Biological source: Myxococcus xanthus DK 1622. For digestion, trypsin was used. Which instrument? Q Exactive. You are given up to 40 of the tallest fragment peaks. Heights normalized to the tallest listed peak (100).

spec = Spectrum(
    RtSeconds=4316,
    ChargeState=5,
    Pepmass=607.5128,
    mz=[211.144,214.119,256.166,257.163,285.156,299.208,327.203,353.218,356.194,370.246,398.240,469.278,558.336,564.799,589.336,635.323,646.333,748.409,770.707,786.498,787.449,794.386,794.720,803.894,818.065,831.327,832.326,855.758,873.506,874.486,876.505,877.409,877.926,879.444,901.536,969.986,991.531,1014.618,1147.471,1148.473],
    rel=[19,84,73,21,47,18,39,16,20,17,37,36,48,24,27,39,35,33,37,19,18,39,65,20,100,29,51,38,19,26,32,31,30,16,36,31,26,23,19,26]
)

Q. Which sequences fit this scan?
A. LAAAAALAANEQGKFWEYHDKLFANQR, confident

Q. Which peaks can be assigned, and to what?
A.
214.119	int(AAA)
256.166	b3
285.156	int(AAAA)
299.208	a4
327.203	b4
370.246	a5
398.240	b5
469.278	b6
564.799	y9^2
635.323	y5
646.333	y10^2
748.409	y6
770.707	y18^3
794.386	y19^3
794.720	y19^3 13C
803.894	y12^2
818.065	y20^3
855.758	y21^3
876.505	y7
879.444	y22^3
969.986	y15^2
991.531	y8

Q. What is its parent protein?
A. DSBA-like thioredoxin domain protein (MXAN_3206, Q1D7G6), residues 438 to 464.

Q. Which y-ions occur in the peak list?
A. y5, y6, y7, y8, y9, y10, y12, y15, y18, y19, y20, y21 and y22.